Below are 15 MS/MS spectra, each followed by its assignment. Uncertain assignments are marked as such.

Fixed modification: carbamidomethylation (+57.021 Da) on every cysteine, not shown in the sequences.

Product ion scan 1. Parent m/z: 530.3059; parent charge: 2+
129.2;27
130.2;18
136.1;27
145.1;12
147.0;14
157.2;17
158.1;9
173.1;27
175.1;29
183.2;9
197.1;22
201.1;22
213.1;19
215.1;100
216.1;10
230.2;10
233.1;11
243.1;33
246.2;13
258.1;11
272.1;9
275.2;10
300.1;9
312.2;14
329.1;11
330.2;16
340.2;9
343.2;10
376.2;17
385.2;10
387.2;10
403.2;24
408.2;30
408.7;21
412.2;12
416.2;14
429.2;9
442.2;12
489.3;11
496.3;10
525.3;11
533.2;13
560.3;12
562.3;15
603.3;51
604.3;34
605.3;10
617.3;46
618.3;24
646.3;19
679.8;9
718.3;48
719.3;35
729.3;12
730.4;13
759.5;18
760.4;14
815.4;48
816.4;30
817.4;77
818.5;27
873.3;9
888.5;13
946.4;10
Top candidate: LESIGAITQK (very strong)
Error: +0.1 ppm
Bond coverage: 9 of 9
Species: Trichodesmium erythraeum
Stretches of unproven order: none
Matched peaks:
  215.1 a2+
  817.4 y8+
  617.3 y6+
  243.1 b2+
  818.5 y8+ iso1
  618.3 y6+ iso1
  376.2 y3+
  330.2 b3+
  147.0 y1+
  312.2 b3-H2O+
  730.4 y7+
  560.3 y5+
  489.3 y4+
  275.2 y2+
  946.4 y9+

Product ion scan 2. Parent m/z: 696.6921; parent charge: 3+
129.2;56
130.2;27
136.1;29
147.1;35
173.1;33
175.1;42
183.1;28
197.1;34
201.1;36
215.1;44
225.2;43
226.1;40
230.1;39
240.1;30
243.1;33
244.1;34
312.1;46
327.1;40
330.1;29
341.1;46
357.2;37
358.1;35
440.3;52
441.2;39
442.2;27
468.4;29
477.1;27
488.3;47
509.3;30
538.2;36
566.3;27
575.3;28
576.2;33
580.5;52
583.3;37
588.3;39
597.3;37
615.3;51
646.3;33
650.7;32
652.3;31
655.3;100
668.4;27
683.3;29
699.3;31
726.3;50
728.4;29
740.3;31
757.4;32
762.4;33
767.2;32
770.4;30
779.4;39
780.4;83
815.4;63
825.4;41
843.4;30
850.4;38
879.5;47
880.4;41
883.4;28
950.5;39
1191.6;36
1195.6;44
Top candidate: TKLPNDINEAIVQGM(ox)EATK (moderate)
Matched peaks:
  655.3 b12++
  780.4 y7+
  440.3 b4+
  879.5 y8+
  230.1 b2+
  597.3 y11++
  147.1 y1+
  652.3 y6+

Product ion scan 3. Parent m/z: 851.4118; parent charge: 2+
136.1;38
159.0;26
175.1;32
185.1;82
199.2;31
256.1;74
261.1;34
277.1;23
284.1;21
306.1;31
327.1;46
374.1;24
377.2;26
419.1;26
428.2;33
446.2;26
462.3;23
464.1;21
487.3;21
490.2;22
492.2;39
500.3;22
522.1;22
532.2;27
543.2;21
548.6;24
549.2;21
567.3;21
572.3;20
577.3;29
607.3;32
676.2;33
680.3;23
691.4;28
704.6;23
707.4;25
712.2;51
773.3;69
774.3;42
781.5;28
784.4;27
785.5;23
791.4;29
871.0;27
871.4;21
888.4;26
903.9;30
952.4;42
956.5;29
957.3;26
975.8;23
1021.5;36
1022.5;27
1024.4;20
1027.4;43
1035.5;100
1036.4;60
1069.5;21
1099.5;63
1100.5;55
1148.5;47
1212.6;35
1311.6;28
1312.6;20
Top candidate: ALAAYLFDTEDAM(ox)VR (very strong)
Error: +0.6 ppm
Bond coverage: 10 of 14
Species: Trichodesmium erythraeum
Stretches of unproven order: A1-L2, T9-E10, A12-V14
Matched peaks:
  185.1 b2+
  256.1 b3+
  1099.5 y9+
  1100.5 y9+ iso1
  327.1 b4+
  952.4 y8+
  492.2 y4+
  136.1 imm. Y
  1212.6 y10+
  607.3 y5+
  175.1 y1+
  419.1 y7++
  462.3 a5+
  490.2 b5+

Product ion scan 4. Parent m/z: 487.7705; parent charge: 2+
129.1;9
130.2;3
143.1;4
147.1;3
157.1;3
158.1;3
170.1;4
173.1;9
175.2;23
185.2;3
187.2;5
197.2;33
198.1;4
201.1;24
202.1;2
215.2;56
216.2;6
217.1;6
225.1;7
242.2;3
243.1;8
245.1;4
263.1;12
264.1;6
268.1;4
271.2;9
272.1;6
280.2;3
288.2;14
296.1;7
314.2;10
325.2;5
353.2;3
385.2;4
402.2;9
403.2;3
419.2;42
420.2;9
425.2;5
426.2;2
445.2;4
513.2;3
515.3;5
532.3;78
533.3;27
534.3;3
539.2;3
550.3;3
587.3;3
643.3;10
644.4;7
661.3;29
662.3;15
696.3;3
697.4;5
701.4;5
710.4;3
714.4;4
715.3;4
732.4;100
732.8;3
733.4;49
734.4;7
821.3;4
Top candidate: EIAEIMLR (very strong)
Error: -0.2 ppm
Bond coverage: 6 of 7
Species: Trichodesmium erythraeum
Stretches of unproven order: E1-I2
Matched peaks:
  732.4 y6+
  532.3 y4+
  215.2 a2+
  419.2 y3+
  661.3 y5+
  533.3 y4+ iso1
  175.2 y1+
  662.3 y5+ iso1
  288.2 y2+
  643.3 y5-H2O+
  314.2 b3+
  402.2 y3-NH3+
  271.2 y2-NH3+
  420.2 y3+ iso1
  243.1 b2+
  225.1 b2-H2O+
  296.1 b3-H2O+
  425.2 b4-H2O+
  515.3 y4-NH3+
  714.4 y6-H2O+
  157.1 y1-H2O+
  403.2 y3-NH3+ iso1

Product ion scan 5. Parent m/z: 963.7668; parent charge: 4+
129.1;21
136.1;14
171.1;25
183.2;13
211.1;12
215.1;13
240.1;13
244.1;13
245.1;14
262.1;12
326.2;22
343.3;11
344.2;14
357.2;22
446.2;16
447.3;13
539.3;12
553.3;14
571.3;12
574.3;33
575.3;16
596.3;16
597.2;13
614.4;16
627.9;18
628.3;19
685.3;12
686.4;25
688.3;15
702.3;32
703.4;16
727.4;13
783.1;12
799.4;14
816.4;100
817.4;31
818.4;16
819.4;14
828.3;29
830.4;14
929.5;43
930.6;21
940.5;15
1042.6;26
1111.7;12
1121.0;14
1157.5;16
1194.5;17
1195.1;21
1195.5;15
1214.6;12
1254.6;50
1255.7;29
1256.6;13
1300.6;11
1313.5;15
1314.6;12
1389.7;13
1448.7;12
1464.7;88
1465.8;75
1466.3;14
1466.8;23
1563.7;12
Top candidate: VAADGSIIGYKPISSTAADEVDKVPLPDLLNQQALSR (strong)
Error: +1.7 ppm
Bond coverage: 15 of 36
Species: Trichodesmium erythraeum
Stretches of unproven order: V1-A2, A3-D4, G5-I7, G9-K11, P12-V24, P25-L26, A34-L35, S36-R37
Matched peaks:
  816.4 y7+
  1464.7 y13+
  1465.8 y13+ iso1
  1254.6 y11+
  929.5 y8+
  574.3 y5+
  702.3 y6+
  817.4 y7+ iso1
  1255.7 y11+ iso1
  1042.6 y9+
  171.1 b2+
  357.2 b4+
  1195.1 b24++
  930.6 y8+ iso1
  627.9 y11++
  1157.5 y10+
  596.3 b7-H2O+
  446.2 y4+
  575.3 y5+ iso1
  614.4 b7+
  703.4 y6+ iso1
  136.1 imm. Y
  245.1 y2-NH3+
  799.4 y7-NH3+
  244.1 y2-H2O+
  727.4 b8+
  1389.7 y26++
  1563.7 y14+ or y29++
  685.3 y6-NH3+
  262.1 y2+

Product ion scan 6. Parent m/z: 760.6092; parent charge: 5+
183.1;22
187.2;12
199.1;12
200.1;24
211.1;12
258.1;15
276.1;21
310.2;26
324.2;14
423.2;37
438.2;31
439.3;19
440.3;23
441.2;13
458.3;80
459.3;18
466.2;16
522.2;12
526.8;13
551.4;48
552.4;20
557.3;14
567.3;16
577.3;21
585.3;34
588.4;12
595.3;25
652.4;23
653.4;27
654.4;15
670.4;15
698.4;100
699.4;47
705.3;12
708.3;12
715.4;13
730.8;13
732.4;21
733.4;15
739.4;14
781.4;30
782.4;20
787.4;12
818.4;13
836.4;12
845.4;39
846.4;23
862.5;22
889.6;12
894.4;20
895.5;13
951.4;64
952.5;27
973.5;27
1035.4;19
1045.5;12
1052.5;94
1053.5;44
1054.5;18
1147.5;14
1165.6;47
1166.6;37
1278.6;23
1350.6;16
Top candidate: IPIVQFFQAQANESLLHAQQAGEILTGLEGHPTLK (very strong)
Error: -0.2 ppm
Bond coverage: 17 of 34
Species: Trichodesmium erythraeum
Stretches of unproven order: I1-P2, A9-L15, L16-E23, P32-K35
Matched peaks:
  698.4 b6+
  1052.5 y10+
  458.3 y4+
  951.4 y9+
  551.4 b5+
  699.4 b6+ iso1
  1165.6 y11+
  1053.5 y10+ iso1
  845.4 b7+
  423.2 b4+
  1166.6 y11+ iso1
  781.4 y7+
  952.5 y9+ iso1
  973.5 b8+
  595.3 y5+
  652.4 y6+
  1278.6 y12+
  846.4 b7+ iso1
  440.3 y4-H2O+
  183.1 a2+
  577.3 y5-H2O+
  552.4 b5+ iso1
  894.4 y8+
  782.4 y7+ iso1
  459.3 y4+ iso1
  670.4 a6+
  324.2 b3+
  526.8 y10++
  895.5 y8+ iso1
  211.1 b2+
  705.3 y20+++

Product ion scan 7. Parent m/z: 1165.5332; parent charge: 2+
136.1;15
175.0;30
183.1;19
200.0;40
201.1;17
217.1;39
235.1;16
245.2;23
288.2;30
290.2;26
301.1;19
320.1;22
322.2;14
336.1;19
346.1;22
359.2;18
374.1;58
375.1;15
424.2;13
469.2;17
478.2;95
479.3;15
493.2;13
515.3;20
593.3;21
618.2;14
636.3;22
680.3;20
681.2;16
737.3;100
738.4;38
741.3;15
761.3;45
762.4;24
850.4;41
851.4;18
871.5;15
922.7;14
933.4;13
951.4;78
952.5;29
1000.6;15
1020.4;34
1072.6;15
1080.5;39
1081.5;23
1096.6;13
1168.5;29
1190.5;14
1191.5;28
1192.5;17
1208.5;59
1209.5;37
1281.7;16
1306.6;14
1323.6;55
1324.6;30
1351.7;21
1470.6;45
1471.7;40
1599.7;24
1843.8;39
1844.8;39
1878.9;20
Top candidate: AQTGEPFEFDQETLGSDGVFR (very strong)
Error: +0.8 ppm
Bond coverage: 16 of 20
Species: Trichodesmium erythraeum
Stretches of unproven order: A1-Q2, G4-E5, P6-F7, G18-V19
Matched peaks:
  737.3 y7+
  478.2 y4+
  951.4 y9+
  1208.5 y11+
  1323.6 y12+
  1470.6 y13+
  850.4 y8+
  1471.7 y13+ iso1
  200.0 b2+
  1843.8 y16+
  1080.5 y10+
  1844.8 y16+ iso1
  738.4 y7+ iso1
  1209.5 y11+ iso1
  175.0 y1+
  1324.6 y12+ iso1
  952.5 y9+ iso1
  1191.5 y11-NH3+
  1599.7 y14+
  1081.5 y10+ iso1
  593.3 y5+
  680.3 y6+
  301.1 b3+
  183.1 b2-NH3+
  851.4 y8+ iso1
  469.2 b5-H2O+
  1192.5 y11-NH3+ iso1
  479.3 y4+ iso1
  922.7 y16++
  1306.6 y12-NH3+
  322.2 y2+
  1190.5 y11-H2O+
  933.4 y9-H2O+

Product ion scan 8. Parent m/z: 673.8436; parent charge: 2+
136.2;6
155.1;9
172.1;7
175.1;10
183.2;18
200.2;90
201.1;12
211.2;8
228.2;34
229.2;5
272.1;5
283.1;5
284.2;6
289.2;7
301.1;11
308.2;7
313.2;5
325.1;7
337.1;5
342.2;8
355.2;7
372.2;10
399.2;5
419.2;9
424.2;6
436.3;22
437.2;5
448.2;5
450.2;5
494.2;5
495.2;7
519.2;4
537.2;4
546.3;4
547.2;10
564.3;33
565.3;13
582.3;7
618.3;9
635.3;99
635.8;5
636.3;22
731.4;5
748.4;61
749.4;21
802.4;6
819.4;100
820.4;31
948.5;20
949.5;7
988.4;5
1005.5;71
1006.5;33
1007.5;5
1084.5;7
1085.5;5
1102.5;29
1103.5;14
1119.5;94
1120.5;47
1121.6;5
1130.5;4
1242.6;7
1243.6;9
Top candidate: NLNGEAIAQFNR (very strong)
Error: -0.9 ppm
Bond coverage: 10 of 11
Species: Trichodesmium erythraeum
Stretches of unproven order: N1-L2
Matched peaks:
  819.4 y7+
  635.3 y5+
  1119.5 y10+
  200.2 a2+
  1005.5 y9+
  748.4 y6+
  1120.5 y10+ iso1
  228.2 b2+
  564.3 y4+
  1006.5 y9+ iso1
  820.4 y7+ iso1
  1102.5 y10-NH3+
  436.3 y3+
  749.4 y6+ iso1
  948.5 y8+
  1103.5 y10-NH3+ iso1
  565.3 y4+ iso1
  547.2 y4-NH3+
  175.1 y1+
  419.2 y3-NH3+
  618.3 y5-NH3+
  211.2 b2-NH3+
  342.2 b3+
  325.1 b3-NH3+
  949.5 y8+ iso1
  289.2 y2+
  582.3 b6-NH3+
  802.4 y7-NH3+
  272.1 y2-NH3+
  399.2 b4+
  437.2 y3+ iso1
  731.4 y6-NH3+
  988.4 y9-NH3+
  546.3 y4-H2O+

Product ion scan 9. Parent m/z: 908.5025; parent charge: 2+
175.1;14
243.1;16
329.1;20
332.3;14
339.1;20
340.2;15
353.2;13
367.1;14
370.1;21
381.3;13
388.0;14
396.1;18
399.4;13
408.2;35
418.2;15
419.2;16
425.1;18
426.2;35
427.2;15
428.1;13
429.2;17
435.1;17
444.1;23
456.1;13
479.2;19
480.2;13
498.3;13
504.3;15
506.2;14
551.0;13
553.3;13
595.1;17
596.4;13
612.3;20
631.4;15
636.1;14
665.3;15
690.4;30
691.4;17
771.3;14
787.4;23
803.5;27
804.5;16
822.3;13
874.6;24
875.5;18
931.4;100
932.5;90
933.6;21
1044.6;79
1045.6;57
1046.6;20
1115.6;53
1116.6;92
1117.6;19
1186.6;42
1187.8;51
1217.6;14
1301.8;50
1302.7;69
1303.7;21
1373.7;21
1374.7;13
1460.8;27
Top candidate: EINSADAALGAIALAFLR (very strong)
Error: +0.8 ppm
Bond coverage: 13 of 17
Species: Trichodesmium erythraeum
Stretches of unproven order: E1-I2, N3-S4, A13-L14, F16-L17
Matched peaks:
  931.4 y9+
  1044.6 y10+
  1045.6 y10+ iso1
  1115.6 y11+
  1301.8 y13+
  1186.6 y12+
  426.2 b4-H2O+
  690.4 y6+
  803.5 y7+
  874.6 y8+
  787.4 y16++
  444.1 b4+
  329.1 a3+
  612.3 b6-H2O+
  339.1 b3-H2O+
  435.1 y3+
  691.4 y6+ iso1
  243.1 b2+
  804.5 y7+ iso1
  418.2 y3-NH3+
  175.1 y1+
  506.2 y4+
  498.3 b5-NH3+

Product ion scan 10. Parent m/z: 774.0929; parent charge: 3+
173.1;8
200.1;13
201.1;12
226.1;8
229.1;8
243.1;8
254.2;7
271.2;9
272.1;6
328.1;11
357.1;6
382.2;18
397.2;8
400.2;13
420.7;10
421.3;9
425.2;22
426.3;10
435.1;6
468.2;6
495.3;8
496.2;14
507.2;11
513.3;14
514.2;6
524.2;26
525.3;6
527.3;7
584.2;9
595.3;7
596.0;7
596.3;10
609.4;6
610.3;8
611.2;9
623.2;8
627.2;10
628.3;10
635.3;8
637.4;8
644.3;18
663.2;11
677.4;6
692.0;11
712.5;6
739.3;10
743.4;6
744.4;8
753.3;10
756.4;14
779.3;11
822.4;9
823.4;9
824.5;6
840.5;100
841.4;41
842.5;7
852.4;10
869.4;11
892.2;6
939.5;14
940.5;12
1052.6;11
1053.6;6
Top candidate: EAAQITANLNNQLVPVNNVLGK (strong)
Error: +1.0 ppm
Bond coverage: 8 of 21
Species: Trichodesmium erythraeum
Stretches of unproven order: E1-A3, T6-Q12, N17-K22
Matched peaks:
  840.5 y8+
  841.4 y8+ iso1
  382.2 b4-H2O+
  644.3 y6+
  939.5 y9+
  513.3 b5+
  496.2 b5-NH3+
  400.2 b4+
  1052.6 y10+
  420.7 y8++
  596.3 b6-H2O+
  822.4 y8-H2O+
  495.3 b5-H2O+
  173.1 a2+
  254.2 b3-H2O+
  272.1 b3+
  514.2 b5+ iso1
  1053.6 y10+ iso1
  743.4 y7+

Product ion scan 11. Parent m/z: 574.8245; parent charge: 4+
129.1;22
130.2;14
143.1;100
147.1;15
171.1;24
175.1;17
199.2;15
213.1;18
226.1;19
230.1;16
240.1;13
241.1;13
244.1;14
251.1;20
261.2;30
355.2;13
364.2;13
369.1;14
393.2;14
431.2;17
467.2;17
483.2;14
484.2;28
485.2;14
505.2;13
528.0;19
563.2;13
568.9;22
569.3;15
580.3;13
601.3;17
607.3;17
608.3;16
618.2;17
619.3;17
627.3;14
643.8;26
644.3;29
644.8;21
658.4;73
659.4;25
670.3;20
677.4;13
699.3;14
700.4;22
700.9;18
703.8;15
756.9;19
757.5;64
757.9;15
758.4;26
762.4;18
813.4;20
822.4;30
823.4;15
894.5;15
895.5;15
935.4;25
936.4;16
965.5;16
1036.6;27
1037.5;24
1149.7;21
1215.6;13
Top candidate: AVQEQDIIIHLAAHVGGIGLNK (very strong)
Error: -0.4 ppm
Bond coverage: 15 of 21
Species: Trichodesmium erythraeum
Stretches of unproven order: A1-V2, Q3-D6, G17-I18, G19-L20
Matched peaks:
  143.1 a2+
  658.4 y7+
  757.5 y8+
  261.2 y2+
  644.3 y13++
  1036.6 y11+
  659.4 y7+ iso1
  171.1 b2+
  700.4 y14++
  1149.7 y12+
  813.4 y16++
  756.9 y15++
  431.2 y4+
  601.3 y6+
  965.5 y10+
  147.1 y1+
  894.5 y9+
  244.1 y2-NH3+
  483.2 y10++

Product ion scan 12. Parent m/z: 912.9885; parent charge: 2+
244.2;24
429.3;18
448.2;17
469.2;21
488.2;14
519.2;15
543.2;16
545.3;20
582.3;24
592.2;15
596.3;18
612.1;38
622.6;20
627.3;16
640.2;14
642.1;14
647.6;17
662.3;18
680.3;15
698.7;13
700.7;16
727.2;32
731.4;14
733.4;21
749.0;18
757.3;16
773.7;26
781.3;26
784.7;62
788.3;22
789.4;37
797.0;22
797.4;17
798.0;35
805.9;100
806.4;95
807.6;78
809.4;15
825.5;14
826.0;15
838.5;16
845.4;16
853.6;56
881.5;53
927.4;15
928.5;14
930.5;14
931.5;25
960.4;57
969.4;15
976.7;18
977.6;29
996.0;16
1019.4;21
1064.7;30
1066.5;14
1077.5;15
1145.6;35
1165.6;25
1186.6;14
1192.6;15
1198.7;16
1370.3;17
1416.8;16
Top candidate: LTPPGTIDVSAVEVNGQK (strong)
Error: -0.2 ppm
Bond coverage: 5 of 17
Species: Trichodesmium erythraeum
Stretches of unproven order: L1-T2, G5-I7, D8-V9, S10-E13, V14-K18
Matched peaks:
  805.9 y16++
  1145.6 y11+
  931.5 y9+
  545.3 y5+
  662.3 b7-H2O+
  429.3 y4-NH3+
  448.2 b5-H2O+
  1416.8 y14+
  680.3 b7+

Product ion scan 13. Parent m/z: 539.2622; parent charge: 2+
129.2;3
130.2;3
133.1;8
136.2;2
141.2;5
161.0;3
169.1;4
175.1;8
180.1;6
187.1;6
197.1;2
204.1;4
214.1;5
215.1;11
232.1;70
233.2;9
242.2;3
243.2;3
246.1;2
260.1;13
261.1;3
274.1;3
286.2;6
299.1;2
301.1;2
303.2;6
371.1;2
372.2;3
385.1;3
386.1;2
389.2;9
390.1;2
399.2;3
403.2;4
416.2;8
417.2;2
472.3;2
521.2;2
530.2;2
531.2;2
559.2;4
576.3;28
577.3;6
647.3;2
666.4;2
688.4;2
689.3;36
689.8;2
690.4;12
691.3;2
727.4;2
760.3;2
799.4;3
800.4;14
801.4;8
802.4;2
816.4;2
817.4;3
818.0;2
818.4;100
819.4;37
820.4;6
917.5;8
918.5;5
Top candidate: CVELCIQR (very strong)
Error: -0.8 ppm
Bond coverage: 7 of 7
Species: Trichodesmium erythraeum
Stretches of unproven order: none
Matched peaks:
  818.4 y6+
  232.1 a2+
  819.4 y6+ iso1
  689.3 y5+
  576.3 y4+
  800.4 y6-H2O+
  260.1 b2+
  389.2 b3+
  175.1 y1+
  917.5 y7+
  133.1 a1+
  416.2 y3+
  303.2 y2+
  286.2 y2-NH3+
  577.3 y4+ iso1
  918.5 y7+ iso1
  559.2 y4-NH3+
  242.2 b2-H2O+
  399.2 y3-NH3+
  371.1 b3-H2O+
  417.2 y3+ iso1
  530.2 precursor-H2O++
  390.1 b3+ iso1

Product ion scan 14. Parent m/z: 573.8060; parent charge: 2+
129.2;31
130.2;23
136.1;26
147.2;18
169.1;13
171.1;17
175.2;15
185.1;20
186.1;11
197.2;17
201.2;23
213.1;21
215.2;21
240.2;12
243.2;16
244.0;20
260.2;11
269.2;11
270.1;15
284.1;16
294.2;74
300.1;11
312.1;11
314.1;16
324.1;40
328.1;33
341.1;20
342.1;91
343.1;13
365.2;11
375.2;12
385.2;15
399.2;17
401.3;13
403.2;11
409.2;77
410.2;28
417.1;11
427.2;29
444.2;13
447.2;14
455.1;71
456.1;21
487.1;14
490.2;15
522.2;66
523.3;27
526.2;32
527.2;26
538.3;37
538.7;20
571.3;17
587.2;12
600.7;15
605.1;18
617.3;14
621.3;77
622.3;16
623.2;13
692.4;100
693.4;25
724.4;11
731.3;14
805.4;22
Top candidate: (pyro)-QTELAVIDFK (very strong)
Error: +0.5 ppm
Bond coverage: 8 of 9
Species: Trichodesmium erythraeum
Stretches of unproven order: Q1-T2
Matched peaks:
  692.4 y6+
  342.1 b3+
  409.2 y3+
  621.3 y5+
  294.2 y2+
  455.1 b4+
  522.2 y4+
  324.1 b3-H2O+
  526.2 b5+
  129.2 y1-H2O+
  427.2 a4+
  410.2 y3+ iso1
  523.3 y4+ iso1
  693.4 y6+ iso1
  805.4 y7+
  213.1 b2+
  456.1 b4+ iso1
  185.1 a2+
  147.2 y1+
  622.3 y5+ iso1
  314.1 a3+
  403.2 y7++

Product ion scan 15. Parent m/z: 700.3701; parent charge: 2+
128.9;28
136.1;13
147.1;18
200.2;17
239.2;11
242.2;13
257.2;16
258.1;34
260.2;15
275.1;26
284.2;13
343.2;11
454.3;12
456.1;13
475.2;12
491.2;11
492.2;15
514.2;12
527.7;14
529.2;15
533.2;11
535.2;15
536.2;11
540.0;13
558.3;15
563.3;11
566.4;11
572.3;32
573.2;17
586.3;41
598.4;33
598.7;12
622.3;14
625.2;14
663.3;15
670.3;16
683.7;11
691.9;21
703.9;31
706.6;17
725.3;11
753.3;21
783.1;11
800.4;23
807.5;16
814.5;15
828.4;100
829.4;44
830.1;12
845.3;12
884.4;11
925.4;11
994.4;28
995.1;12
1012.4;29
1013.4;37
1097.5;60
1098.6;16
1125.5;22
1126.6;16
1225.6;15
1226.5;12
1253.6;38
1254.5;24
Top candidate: WRQDLEPSLQK (very strong)
Error: +0.1 ppm
Bond coverage: 7 of 10
Species: Trichodesmium erythraeum
Stretches of unproven order: W1-R2, Q3-D4, L5-E6
Matched peaks:
  828.4 b6+
  829.4 b6+ iso1
  586.3 b4+
  1253.6 b10+
  258.1 y2-NH3+
  598.4 y10-H2O++
  572.3 y5+
  1012.4 b8+
  994.4 b8-H2O+
  275.1 y2+
  1254.5 b10+ iso1
  800.4 a6+
  1125.5 b9+
  147.1 y1+
  1126.6 b9+ iso1
  257.2 y2-H2O+
  1225.6 a10+
  814.5 y7+
  558.3 a4+
  529.2 y9++
  475.2 y4+
  454.3 b3-NH3+
  343.2 b2+
  925.4 b7+
  563.3 b9++

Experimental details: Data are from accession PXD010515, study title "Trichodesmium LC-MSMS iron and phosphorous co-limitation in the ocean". The sample was taken from Trichodesmium erythraeum IMS101. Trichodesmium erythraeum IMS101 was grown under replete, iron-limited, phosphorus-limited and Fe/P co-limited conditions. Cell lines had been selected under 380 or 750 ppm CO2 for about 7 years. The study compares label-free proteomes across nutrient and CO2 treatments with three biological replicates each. Conditions of this sample: strain: IMS101. Peptides were generated by digestion with trypsin. What were the spectra measured on? Orbitrap Fusion. Fragment masses are of low resolution, good to about 0.5 m/z.